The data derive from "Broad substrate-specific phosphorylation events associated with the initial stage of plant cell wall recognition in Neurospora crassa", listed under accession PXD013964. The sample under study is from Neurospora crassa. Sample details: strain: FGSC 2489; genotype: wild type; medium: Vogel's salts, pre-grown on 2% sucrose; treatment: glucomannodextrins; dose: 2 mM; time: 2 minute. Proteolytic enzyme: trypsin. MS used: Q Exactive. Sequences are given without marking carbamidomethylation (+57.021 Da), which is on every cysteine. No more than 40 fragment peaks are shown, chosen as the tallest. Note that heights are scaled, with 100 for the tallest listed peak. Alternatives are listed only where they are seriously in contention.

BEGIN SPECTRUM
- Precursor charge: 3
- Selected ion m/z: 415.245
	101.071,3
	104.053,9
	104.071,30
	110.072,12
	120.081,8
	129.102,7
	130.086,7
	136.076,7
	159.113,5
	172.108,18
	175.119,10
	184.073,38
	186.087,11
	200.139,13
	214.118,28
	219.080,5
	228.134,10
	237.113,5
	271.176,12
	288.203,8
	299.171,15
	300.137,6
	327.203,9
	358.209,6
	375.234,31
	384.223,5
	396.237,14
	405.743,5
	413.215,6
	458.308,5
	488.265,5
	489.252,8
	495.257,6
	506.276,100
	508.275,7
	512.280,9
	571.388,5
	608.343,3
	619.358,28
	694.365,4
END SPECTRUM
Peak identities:
288.203 y2+ +VR[Methyl]
375.234 y3+ +S
506.276 y4+ +M
619.358 y5+ +I
214.118 b2+ +VN
327.203 b3+ +I
384.223 b4+ +G
512.280 b5+ +Q
172.108 y1-NH3+
271.176 y2-NH3+
358.209 y3-NH3+
488.265 y4-H2O+
489.252 y4-NH3+
495.257 b5-NH3+
608.343 b6-NH3+
186.087 int(GQ)
200.139 int(NI-CO)
219.080 int(MS)
228.134 int(NI)
299.171 int(IGQ)
413.215 int(NIGQ)
101.071 Imm-Q
104.053 Imm-M
Candidate: VNIGQIIMSVR[Methyl] - 85%
Elemental formula: C54H98N16O15S
Monoisotopic mass: 1242.7118 Da
Bonds covered: 8 of 10
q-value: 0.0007
Source protein: 60S ribosomal protein L10 (NCU08964, Q7S7F0)
Protein's organism: Neurospora crassa
Stretches of unproven order: V1-N2, V10-R11